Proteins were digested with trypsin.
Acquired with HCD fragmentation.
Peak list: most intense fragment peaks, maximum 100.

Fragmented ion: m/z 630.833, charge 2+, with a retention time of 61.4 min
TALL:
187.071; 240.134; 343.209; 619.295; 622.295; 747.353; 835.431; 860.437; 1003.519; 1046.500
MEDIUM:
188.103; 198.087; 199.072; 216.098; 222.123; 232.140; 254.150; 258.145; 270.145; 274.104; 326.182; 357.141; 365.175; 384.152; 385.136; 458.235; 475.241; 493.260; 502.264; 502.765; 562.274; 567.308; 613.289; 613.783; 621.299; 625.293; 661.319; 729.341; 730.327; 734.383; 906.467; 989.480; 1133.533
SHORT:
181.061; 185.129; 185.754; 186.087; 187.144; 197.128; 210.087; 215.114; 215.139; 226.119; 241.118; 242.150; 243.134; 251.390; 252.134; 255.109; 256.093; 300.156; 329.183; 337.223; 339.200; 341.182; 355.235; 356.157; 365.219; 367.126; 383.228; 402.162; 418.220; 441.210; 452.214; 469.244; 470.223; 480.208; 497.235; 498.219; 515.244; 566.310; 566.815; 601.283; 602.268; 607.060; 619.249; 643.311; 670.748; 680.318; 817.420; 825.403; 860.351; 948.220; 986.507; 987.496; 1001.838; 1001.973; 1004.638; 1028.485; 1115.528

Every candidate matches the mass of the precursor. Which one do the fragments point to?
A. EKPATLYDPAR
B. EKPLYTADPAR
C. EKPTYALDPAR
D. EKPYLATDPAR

(A)
The b and y ion matches total 11 for A, 7 for B, 7 for C and 7 for D.

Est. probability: 0.99
Peak annotations:
- 343.21: y3
- 1003.52: y9
- 240.13: b2-18
- 835.43: y7
- 621.30: y5
- 734.38: y6
- 906.47: y8
- 270.15: int PAT
- 661.32: int PATLYD
- 502.26: y9^2+
- 458.24: y4
- 493.26: y9-18^2+
- 326.18: y3-17
- 258.15: b2
- 418.22: y7^2+
- 383.23: int PATL
- 252.13: int PAT-18
- 566.82: y10^2+ iso1
- 441.21: y4-17
- 566.31: y10^2+
- 817.42: y7-18
- 241.12: b2-17
Apparently also in the isolation window: QSGELQGSGWGR, charge 2, m/z 631.30; its peaks: b2 216.10, y2 232.14, b4 402.16, y4 475.24, b5 515.24, y5 562.27, y6 619.30, y7 747.35, y8 860.44, y9 989.48, y10 1046.50, y11 1133.53